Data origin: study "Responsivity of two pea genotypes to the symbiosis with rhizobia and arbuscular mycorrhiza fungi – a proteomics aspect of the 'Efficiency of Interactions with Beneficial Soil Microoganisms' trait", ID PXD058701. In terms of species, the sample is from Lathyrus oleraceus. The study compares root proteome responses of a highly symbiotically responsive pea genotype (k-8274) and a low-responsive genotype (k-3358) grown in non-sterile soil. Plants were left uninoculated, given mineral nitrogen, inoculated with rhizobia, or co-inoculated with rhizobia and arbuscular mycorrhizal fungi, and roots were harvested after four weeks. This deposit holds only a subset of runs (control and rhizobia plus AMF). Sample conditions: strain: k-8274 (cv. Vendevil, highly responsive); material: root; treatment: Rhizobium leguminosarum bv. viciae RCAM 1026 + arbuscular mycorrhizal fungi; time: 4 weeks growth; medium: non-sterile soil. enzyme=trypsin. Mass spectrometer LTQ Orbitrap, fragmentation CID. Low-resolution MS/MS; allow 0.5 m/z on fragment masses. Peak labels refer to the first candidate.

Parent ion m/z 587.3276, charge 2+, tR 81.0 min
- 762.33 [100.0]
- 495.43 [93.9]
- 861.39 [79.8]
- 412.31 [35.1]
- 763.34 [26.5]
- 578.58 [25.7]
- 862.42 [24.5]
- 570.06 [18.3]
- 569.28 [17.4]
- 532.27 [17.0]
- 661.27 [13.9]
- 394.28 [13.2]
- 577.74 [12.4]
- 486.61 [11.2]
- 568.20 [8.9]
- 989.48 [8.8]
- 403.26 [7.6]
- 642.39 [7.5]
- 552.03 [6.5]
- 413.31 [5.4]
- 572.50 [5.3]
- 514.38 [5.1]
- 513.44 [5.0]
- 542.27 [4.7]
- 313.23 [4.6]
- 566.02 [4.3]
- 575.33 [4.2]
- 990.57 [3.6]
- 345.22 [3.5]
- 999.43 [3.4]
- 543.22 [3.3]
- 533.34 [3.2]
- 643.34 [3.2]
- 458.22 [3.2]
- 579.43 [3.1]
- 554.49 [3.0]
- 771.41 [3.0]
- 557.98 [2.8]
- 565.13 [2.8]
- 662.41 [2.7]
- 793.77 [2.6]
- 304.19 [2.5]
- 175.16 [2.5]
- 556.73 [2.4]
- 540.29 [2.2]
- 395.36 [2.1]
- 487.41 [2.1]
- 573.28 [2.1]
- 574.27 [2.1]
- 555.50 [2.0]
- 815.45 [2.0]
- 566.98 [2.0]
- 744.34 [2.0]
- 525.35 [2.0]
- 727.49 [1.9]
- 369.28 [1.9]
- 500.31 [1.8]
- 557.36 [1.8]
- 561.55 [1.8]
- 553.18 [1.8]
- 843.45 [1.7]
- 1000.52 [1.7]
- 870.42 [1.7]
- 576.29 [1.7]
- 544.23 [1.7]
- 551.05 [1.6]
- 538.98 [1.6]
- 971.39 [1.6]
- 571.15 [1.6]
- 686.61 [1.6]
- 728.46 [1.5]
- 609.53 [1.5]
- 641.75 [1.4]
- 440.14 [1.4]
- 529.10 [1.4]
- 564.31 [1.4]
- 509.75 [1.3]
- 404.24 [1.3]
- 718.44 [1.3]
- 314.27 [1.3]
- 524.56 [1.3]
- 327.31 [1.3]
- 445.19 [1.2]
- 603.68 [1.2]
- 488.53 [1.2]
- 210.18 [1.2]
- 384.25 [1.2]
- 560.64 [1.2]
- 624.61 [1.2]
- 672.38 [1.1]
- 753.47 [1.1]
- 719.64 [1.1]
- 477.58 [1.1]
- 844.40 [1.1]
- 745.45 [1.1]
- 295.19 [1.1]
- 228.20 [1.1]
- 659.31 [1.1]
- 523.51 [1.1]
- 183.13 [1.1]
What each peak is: 175.16 -> y(1); 304.19 -> y(2); 313.23 -> b(3); 394.28 -> b(4)-H2O; 403.26 -> y(3); 404.24 -> y(3) isotope; 412.31 -> b(4); 413.31 -> b(4) isotope; 495.43 -> y(8)^2; 513.44 -> b(5); 532.27 -> y(4); 533.34 -> y(4) isotope; 578.58 -> precursor-H2O^2; 642.39 -> b(6); 661.27 -> y(5); 662.41 -> y(5) isotope; 744.34 -> y(6)-H2O; 745.45 -> y(6)-H2O isotope; 762.33 -> y(6); 763.34 -> y(6) isotope; 771.41 -> b(7); 861.39 -> y(7); 862.42 -> y(7) isotope; 989.48 -> y(8); 990.57 -> y(8) isotope; 999.43 -> b(9); 1000.52 -> b(9) isotope
Candidate: ALKVTEEVER, 0.99
Modified residues: none
Chemical formula: C50H88N14O18
Monoisotopic mass: 1172.6401 Da
Share of listed intensity explained: 71%
Bond coverage: 8 of 9
Protein's organism: Pisum sativum
Observed mass: 1172.641 Da